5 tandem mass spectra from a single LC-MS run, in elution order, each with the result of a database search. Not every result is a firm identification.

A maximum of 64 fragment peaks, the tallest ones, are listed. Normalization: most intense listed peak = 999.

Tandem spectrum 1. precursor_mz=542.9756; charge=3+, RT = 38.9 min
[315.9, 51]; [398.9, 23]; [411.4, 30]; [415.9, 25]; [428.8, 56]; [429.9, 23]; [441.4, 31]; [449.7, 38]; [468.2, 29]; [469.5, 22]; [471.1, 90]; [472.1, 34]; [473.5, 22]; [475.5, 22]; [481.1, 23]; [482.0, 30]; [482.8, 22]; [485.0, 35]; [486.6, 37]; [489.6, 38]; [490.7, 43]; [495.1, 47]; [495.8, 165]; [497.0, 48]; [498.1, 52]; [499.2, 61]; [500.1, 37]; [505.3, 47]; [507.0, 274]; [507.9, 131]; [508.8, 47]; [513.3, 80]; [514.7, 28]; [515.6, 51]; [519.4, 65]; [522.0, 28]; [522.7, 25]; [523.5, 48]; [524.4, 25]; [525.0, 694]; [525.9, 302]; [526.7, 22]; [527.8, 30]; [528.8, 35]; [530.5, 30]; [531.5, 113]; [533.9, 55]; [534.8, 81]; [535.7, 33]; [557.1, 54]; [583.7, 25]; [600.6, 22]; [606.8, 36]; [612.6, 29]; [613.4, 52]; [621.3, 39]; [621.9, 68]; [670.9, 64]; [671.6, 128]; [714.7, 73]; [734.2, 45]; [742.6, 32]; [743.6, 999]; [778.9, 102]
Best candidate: AAGSVEPEKVAEALKK
Estimated probability: 45%
Other contenders: another sequence or form (55%)
Peak assignments:
y14(3+): 495.8
y15(2+): 778.9

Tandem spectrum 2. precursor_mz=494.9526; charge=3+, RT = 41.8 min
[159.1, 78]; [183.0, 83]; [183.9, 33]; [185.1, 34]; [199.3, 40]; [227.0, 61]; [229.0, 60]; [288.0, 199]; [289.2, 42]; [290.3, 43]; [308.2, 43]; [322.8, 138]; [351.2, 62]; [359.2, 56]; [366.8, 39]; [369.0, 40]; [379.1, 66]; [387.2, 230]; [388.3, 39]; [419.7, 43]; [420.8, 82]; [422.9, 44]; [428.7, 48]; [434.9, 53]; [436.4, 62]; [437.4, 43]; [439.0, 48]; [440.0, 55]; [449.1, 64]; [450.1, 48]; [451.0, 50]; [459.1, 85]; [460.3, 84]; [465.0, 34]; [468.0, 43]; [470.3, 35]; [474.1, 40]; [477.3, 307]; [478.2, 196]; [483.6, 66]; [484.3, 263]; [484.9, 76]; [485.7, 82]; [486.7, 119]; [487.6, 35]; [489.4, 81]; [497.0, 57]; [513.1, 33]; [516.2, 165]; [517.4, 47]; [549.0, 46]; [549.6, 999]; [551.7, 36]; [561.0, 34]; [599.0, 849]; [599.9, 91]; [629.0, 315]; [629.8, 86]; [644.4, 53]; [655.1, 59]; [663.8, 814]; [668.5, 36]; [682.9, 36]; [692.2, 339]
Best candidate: IIQERDLVGNVAR
Estimated probability: 30%
Other contenders: another sequence or form (70%)
Peak assignments:
b2: 227.0
y4: 459.1
b4 or b8(2+): 484.3
y5: 516.2
y5 13C: 517.4
y11(2+): 629.0

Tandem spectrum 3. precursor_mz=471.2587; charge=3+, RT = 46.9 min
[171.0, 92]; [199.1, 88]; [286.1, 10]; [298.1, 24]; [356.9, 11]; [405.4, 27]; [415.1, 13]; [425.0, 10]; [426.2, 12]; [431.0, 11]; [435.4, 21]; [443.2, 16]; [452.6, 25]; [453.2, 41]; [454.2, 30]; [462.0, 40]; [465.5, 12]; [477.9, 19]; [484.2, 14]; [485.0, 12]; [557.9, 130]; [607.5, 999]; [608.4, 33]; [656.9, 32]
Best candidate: VVVFYTEVDGKR
Estimated probability: 90%
Precursor error: +2.5 ppm; Backbone bonds with an ion: 3 of 11
Peak assignments:
a2: 171.0
b2: 199.1
b3: 298.1
y10(3+): 405.4
y9(2+): 557.9
y10(2+): 607.5
y11(2+): 656.9

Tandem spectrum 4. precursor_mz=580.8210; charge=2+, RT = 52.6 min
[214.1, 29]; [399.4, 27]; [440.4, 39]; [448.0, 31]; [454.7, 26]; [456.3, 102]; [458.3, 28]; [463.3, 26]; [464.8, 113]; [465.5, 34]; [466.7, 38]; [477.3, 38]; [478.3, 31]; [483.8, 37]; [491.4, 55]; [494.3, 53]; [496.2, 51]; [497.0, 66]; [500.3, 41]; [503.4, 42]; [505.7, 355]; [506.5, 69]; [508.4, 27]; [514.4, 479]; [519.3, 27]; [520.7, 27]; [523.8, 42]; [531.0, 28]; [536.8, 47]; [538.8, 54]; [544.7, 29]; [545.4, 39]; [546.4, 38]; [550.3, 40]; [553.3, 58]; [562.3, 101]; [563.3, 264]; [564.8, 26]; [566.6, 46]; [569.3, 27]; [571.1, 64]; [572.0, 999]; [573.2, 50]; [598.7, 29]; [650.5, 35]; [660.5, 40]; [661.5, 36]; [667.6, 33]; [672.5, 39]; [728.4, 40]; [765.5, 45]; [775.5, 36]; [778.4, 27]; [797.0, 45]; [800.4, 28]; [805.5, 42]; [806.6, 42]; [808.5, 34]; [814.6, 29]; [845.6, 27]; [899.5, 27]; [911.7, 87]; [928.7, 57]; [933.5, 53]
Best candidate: QVKPLTFNVD
Estimated probability: 85%
Other contenders: another sequence or form (15%)
Precursor error: +3.2 ppm; Backbone bonds with an ion: 7 of 9
Peak assignments:
b8(2+): 464.8
y4-NH3: 477.3
y4: 494.3
b9(2+): 514.4
b5: 566.6
parent-H2O(2+): 572.0
b6-NH3: 650.5
b6: 667.6
y7: 805.5
b7: 814.6
b8-NH3: 911.7
b8: 928.7
y8: 933.5

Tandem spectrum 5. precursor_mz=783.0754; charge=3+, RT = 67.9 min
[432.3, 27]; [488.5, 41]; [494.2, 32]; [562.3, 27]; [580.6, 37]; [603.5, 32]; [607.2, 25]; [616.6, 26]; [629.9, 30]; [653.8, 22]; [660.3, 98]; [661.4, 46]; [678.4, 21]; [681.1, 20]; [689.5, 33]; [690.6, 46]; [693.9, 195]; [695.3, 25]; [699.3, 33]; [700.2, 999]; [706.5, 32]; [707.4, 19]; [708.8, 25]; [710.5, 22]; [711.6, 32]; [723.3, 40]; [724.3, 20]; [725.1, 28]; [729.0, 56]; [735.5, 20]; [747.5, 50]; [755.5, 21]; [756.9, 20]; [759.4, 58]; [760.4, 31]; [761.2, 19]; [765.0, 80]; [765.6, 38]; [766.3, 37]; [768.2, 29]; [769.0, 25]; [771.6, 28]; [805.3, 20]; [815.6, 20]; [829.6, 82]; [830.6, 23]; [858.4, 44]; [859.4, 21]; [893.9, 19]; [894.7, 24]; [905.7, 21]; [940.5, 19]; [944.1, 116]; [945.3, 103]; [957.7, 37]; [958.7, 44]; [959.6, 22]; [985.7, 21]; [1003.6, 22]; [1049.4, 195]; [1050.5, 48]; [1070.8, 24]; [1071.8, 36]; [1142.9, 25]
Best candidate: YSPLTQVNVDNVSQLKEAWR
Estimated probability: 55%
Other contenders: another sequence or form (45%)
Peak assignments:
y3: 432.3
b5: 562.3
y5: 689.5
y18-H2O(3+): 693.9
y18(3+) or b13-H2O(2+): 700.2
y14(2+): 829.6
y16(2+): 944.1
y18(2+): 1049.4

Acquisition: Proteolysis was carried out with trypsin. Run on LTQ Orbitrap Elite. Fragments were measured at unit resolution, so match them within 0.5 m/z.